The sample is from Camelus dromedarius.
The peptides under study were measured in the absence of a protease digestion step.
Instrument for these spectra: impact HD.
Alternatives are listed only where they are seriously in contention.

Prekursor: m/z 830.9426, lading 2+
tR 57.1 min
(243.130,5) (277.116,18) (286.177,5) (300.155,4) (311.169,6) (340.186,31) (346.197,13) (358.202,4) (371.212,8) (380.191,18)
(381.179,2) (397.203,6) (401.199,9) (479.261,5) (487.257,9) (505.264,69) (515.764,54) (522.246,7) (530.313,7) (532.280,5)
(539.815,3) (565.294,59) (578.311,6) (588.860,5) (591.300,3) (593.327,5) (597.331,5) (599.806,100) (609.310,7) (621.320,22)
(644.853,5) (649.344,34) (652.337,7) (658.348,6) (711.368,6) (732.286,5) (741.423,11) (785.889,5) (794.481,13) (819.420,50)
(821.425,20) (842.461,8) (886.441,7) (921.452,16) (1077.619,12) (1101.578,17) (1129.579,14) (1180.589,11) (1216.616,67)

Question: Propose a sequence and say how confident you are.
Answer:
- M(ox)AFRVPTPNVSVVDL (prob. 0.99)

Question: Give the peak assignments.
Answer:
m/z 286.177: VSV internal
m/z 311.169: PNV internal
m/z 346.197: y3
m/z 515.764: b9^2+
m/z 522.246: b4
m/z 565.294: b10^2+
m/z 593.327: a5
m/z 599.806: b11-18^2+
m/z 621.320: b5
m/z 649.344: b12-18^2+
m/z 658.348: b12^2+
m/z 819.420: b7
m/z 842.461: y8
m/z 1129.579: b10
m/z 1216.616: b11

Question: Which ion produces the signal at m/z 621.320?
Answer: m/z 621.320 is labelled b5, which refers to the first 5 residues (MAFRV), charge 1+.

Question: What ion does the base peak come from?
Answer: m/z 599.806 is b11-18^2+: the first 11 residues (MAFRVPTPNVS), charge 2+ after loss of water.

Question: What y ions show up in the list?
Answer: y3 and y8.